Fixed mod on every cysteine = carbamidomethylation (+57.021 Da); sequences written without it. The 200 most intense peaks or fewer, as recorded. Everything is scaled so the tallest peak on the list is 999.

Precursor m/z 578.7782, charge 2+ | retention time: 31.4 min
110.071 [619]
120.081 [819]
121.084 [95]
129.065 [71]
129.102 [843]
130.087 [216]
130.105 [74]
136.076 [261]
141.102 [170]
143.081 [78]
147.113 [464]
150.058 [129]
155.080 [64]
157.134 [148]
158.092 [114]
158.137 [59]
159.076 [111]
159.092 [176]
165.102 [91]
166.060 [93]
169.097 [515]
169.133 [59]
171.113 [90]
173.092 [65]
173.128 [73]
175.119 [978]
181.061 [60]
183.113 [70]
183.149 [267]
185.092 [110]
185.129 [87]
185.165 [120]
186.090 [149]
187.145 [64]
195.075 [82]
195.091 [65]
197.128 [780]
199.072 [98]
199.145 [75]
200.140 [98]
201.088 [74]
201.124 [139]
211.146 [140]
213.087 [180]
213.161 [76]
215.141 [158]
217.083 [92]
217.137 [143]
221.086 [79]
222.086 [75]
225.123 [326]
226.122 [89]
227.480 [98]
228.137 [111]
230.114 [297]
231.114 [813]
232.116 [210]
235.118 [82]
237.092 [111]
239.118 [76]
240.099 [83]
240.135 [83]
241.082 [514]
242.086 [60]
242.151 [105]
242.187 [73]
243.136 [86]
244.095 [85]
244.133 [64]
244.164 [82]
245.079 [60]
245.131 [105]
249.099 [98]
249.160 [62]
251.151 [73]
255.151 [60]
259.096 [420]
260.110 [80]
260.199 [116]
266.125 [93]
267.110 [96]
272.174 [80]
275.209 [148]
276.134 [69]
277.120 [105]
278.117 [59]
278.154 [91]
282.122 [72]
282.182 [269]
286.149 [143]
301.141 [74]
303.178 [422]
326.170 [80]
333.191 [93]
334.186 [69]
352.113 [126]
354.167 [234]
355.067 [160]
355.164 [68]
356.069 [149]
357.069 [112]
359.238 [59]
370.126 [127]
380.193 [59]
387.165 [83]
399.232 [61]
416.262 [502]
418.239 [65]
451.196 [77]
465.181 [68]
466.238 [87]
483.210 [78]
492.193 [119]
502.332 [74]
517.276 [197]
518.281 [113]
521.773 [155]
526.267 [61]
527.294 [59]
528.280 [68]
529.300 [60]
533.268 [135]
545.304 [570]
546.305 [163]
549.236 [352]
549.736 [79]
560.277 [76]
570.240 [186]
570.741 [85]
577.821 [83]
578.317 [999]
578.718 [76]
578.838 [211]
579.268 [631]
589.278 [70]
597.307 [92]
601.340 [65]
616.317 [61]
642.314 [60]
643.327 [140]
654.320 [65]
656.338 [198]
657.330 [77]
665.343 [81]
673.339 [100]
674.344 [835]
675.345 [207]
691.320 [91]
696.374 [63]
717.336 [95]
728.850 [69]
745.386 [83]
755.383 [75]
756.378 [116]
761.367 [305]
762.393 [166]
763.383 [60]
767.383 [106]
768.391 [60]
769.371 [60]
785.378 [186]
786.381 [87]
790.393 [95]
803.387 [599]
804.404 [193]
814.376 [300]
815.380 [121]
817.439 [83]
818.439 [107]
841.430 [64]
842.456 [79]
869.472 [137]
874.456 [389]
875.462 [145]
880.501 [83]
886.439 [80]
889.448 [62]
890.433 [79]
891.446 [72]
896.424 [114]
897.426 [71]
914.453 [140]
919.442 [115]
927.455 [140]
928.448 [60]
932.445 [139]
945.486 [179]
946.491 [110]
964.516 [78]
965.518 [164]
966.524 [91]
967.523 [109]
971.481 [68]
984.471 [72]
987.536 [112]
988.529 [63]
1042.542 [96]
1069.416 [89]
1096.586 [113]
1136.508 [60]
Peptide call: (-17.03)-QLEEEELQR (almost certain, 99%)
Modifications: cyclisation to pyroglutamate on the N-terminus | Calculated monoisotopic mass: 1155.5408 Da | Precursor mass error: +0.9 ppm | Intensity explained: 21% | Cleavages seen: 7 of 8 | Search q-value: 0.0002 | Organism: Bos taurus | Order not shown by the fragments: Q1-L2
Fragment matches: 158.092 [y1-NH3], 175.119 [y1], 197.128 [a2], 225.123 [b2], 286.149 [y2-NH3], 303.178 [y2], 326.170 [a3], 354.167 [b3], 399.232 [y3-NH3], 416.262 [y3], 483.210 [b4], 527.294 [y4-H2O], 528.280 [y4-NH3], 545.304 [y4], 546.305 [y4 M+1], 656.338 [y5-H2O], 674.344 [y5], 675.345 [y5 M+1], 785.378 [y6-H2O], 786.381 [y6-H2O M+1], 803.387 [y6]

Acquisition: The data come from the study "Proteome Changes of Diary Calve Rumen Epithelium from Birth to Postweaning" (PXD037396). Source organism: Bos taurus. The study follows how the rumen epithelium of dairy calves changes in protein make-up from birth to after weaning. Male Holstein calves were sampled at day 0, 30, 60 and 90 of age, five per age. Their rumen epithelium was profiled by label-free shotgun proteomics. The enzyme used for digestion was trypsin. Peptides were fragmented with HCD and the spectra were recorded on Q Exactive HF.